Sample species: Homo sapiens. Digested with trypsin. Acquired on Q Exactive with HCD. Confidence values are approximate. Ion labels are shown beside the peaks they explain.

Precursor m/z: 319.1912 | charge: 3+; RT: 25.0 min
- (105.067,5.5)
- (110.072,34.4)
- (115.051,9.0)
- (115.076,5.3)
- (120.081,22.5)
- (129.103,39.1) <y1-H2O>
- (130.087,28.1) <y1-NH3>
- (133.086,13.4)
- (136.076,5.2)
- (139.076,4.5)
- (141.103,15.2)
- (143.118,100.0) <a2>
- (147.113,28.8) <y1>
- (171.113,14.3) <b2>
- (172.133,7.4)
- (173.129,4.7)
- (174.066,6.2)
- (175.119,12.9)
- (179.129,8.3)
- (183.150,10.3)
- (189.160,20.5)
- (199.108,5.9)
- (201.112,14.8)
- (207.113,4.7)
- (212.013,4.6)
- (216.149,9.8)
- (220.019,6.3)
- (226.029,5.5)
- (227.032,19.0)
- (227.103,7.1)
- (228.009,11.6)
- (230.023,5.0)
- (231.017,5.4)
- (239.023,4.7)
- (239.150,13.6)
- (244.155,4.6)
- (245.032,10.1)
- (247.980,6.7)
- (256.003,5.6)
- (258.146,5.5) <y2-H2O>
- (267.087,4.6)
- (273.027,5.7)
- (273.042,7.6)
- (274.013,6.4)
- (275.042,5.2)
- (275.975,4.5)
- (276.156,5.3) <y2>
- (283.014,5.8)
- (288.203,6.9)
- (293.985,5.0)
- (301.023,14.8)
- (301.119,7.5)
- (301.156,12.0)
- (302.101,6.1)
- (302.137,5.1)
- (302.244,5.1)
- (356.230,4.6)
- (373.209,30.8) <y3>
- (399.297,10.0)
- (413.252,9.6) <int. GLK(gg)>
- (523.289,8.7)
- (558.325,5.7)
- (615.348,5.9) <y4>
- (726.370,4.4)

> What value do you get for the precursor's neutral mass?
Result 954.552 Da; calc: (m/z − 1.00728) × 3.

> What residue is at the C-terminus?
The residue is lysine (K).

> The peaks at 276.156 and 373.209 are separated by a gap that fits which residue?
Measured gap 97.053 versus residue mass 97.053: a match to proline (P).

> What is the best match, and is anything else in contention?
GLGLK(gg)PEK - almost certain

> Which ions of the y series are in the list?
y1, y2, y3 and y4.

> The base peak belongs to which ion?
Ion a2 is the peak at m/z 143.118: the first 2 residues (GL), charge 1+, minus CO.